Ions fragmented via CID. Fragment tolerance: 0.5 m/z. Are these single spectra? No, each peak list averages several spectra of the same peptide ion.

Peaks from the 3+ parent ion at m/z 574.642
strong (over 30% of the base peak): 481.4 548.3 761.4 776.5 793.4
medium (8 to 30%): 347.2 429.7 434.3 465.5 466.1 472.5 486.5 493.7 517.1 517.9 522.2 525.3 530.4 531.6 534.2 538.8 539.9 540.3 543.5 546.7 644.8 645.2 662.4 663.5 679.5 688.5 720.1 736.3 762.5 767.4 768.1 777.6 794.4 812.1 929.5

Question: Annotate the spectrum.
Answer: y3 (347.2) | y4 (434.3) | y5 (548.3) | y7 (736.3) | y8 (793.4) | y10^2 (481.4) | y11^2 (517.1) | y14^2 (663.5) | y15^2 (720.1) | y16^2 (776.5) | y17^2 (812.1) | b5 (534.2) | b8 (761.4) | b9^2 (429.7) | b10 (929.5) | b10^2 (465.5) | b11^2 (493.7) | b12^2 (522.2) | b14^2 (644.8) | b15^2 (688.5) | y6-17 or a7 (662.4) | y6 or b15-18^2 (679.5) | b8 M+1 (762.5) | y8 M+1 (794.4)

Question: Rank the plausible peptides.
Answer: VAIIHVGAPAGGMNSATR (near certain)

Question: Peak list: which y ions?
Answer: y3, y4, y5, y7, y8, y10, y11, y14, y15, y16 and y17.